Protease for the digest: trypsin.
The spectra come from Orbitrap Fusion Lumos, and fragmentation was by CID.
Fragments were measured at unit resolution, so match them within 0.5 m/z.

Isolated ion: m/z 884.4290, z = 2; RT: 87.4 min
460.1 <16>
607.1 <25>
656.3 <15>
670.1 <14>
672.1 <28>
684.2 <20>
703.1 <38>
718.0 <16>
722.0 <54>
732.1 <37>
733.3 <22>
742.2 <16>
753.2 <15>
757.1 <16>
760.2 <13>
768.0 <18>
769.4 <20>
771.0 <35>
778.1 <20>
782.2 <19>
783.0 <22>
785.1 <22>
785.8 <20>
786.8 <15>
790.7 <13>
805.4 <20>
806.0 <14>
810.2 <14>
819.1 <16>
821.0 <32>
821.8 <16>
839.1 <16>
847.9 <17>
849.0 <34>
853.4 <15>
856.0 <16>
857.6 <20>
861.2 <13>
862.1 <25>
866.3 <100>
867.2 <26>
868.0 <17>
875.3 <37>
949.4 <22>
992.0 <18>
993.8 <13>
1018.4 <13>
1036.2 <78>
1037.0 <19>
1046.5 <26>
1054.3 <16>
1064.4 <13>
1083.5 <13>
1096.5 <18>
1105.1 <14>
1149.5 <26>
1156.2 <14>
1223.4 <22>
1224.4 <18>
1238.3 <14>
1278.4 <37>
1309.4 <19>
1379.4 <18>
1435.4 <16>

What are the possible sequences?
FDQVEISQVDFADVR, probability 99%

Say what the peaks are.
460.1 [y4]; 607.1 [y5]; 722.0 [y6]; 732.1 [b6]; 753.2 [y13++]; 819.1 [b7]; 821.0 [y7]; 821.8 [y7 isotope]; 875.3 [precursor-H2O++]; 949.4 [y8]; 1036.2 [y9]; 1037.0 [y9 isotope]; 1046.5 [b9]; 1149.5 [y10]; 1278.4 [y11]; 1379.4 [b12]

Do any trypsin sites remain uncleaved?
Zero.

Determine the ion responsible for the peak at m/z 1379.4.
The peak at m/z 1379.4 comes from b12, that is, the first 12 residues (FDQVEISQVDFA), charge 1+.

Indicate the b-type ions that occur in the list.
b6, b7, b9 and b12.

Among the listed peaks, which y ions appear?
y4, y5, y6, y7, y8, y9, y10, y11 and y13.